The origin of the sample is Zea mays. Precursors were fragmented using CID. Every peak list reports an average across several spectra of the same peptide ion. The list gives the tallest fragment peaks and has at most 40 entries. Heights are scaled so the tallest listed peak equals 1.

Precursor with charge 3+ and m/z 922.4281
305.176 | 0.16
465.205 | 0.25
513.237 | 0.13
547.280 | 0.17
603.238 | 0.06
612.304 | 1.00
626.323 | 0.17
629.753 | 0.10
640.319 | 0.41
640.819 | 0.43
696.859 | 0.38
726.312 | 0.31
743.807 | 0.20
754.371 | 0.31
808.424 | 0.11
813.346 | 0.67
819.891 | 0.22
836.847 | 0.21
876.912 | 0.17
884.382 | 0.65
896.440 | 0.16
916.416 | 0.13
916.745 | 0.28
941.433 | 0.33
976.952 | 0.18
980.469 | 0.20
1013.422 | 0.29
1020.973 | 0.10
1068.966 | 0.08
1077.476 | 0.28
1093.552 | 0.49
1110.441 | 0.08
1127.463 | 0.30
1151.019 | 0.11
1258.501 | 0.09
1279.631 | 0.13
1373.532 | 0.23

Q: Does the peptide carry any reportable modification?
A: Yes. What should be reported: carbamidomethylation on C21.

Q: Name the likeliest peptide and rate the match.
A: FHDLVPVDGLWIDMNEASNFC[Carbamidomethyl]TGK [near certain, 99%]

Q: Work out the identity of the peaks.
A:
ion	m/z
y3	305.18
y4	465.21
b4	513.24
b10²⁺	547.28
b5	612.30
y11²⁺	629.75
b11²⁺	640.32
b11²⁺ isotope	640.82
b12²⁺	696.86
y6	726.31
y13²⁺	743.81
b13²⁺	754.37
b7	808.42
y7	813.35
b14²⁺	819.89
y14²⁺	836.85
b15²⁺	876.91
y8	884.38
precursor-H2O³⁺	916.42
precursor-NH3³⁺	916.75
b16²⁺	941.43
b17²⁺	976.95
b9	980.47
y9	1013.42
b19-NH3²⁺	1068.97
b19²⁺	1077.48
b10	1093.55
y10-NH3	1110.44
y10	1127.46
b20²⁺	1151.02
y11	1258.50
b11	1279.63
y12	1373.53

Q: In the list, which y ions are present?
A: y3, y4, y6, y7, y8, y9, y10, y11, y12, y13 and y14.

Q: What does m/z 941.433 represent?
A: mz=941.433; ion=b16²⁺; description=the first 16 residues (FHDLVPVDGLWIDMNE), charge 2+

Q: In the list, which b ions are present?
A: b4, b5, b7, b9, b10, b11, b12, b13, b14, b15, b16, b17, b19 and b20.

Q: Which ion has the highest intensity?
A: m/z 612.304: b5, the first 5 residues (FHDLV), charge 1+.